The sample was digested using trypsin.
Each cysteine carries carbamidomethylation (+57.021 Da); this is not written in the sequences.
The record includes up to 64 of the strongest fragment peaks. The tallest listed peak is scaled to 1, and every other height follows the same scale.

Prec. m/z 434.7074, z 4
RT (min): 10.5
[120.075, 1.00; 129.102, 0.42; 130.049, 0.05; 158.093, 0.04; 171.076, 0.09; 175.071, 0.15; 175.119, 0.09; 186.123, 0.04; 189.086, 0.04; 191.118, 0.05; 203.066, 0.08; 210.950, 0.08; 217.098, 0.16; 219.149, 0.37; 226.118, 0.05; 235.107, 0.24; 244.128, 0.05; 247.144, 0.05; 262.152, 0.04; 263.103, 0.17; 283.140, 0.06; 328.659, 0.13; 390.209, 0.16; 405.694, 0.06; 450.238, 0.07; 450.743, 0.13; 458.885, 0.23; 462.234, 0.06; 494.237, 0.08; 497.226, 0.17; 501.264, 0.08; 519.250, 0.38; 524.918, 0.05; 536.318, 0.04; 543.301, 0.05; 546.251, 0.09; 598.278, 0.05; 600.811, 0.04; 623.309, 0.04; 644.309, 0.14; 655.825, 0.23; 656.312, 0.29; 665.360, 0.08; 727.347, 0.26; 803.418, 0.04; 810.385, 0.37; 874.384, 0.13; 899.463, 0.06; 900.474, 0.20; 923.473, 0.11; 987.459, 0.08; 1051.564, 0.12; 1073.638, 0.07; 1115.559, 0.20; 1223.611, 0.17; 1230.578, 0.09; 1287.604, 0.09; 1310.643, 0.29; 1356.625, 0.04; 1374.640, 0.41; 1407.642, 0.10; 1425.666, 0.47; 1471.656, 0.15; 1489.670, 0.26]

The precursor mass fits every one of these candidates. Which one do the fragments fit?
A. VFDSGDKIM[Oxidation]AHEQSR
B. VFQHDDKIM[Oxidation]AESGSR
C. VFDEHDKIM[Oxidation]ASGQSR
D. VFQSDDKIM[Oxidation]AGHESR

Choice A, VFDSGDKIM[Oxidation]AHEQSR.

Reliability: 99%
Fragment assignments:
1425.666: y13-64
1374.640: y12
519.250: y4
219.149: a2
810.385: y7-64
1310.643: y12-64
656.312: y5
1489.670: y13
727.347: y6
235.107: FD-28 internal
458.885: y12^3
1115.559: y9
1223.611: y11-64
497.226: y13^3
263.103: FD internal
390.209: y3
175.071: DS-28 internal
1471.656: y13-18
644.309: y11^2
328.659: y5^2
874.384: y7
1051.564: y9-64
923.473: y8-64
546.251: y14^3
1287.604: y11
1230.578: y10
175.119: y1
203.066: DS internal
494.237: y8^2
987.459: y8
462.234: y8-64^2
247.144: b2
244.128: DK internal
262.152: y2
1356.625: y12-18
158.093: y1-17